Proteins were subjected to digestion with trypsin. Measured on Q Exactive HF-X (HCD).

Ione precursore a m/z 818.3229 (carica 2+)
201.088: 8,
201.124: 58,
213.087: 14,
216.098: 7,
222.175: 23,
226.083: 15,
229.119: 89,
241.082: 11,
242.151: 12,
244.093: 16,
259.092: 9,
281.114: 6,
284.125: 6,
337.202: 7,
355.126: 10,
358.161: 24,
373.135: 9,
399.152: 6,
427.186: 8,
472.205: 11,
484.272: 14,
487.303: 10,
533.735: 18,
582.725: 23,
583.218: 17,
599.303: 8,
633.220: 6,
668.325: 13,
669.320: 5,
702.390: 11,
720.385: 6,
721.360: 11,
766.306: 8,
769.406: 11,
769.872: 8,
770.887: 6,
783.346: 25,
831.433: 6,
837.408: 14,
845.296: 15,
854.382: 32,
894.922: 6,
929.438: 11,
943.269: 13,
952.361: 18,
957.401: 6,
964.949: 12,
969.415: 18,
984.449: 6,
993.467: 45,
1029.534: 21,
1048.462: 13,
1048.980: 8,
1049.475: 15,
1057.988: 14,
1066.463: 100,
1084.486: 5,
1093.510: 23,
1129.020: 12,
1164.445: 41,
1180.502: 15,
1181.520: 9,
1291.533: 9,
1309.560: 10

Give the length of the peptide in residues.
It contains 14 residues.

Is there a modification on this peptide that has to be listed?
Yes, as follows: phosphorylation on S9 and a SILAC label on K14.

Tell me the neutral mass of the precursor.
The value is 1634.631 Da, the product of (m/z − 1.00728) and 2.

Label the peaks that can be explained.
* 1066.463 = y10-H3PO4
* 229.119 = b2
* 201.124 = a2
* 1164.445 = y10
* 854.382 = y8-H3PO4
* 783.346 = y7-H3PO4
* 358.161 = b3
* 582.725 = y10^2
* 222.175 = y2
* 533.735 = y10-H3PO4^2
* 952.361 = y8
* 969.415 = y9-H3PO4
* 244.093 = int. EN
* 226.083 = int. EN-H2O
* 1180.502 = y11-H3PO4
* 213.087 = int. PD
* 484.272 = y4
* 668.325 = y6-H3PO4
* 241.082 = int. EE-H2O
* 472.205 = b4
* 1309.560 = y12-H3PO4
* 355.126 = int. EEN-H2O
* 259.092 = int. EE
* 373.135 = int. EEN
* 599.303 = y5
* 337.202 = y3
* 216.098 = int. EN-CO
* 284.125 = int. PDA
* 399.152 = int. PDAD

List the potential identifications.
VEENPDADS[+79.9663]DFDAK[+4.0251]
Confidence: 99%
Other contenders: n/a

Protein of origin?
Nuclear speckle splicing regulatory protein 1 (NSRP1, Q9H0G5), residues 240 to 253.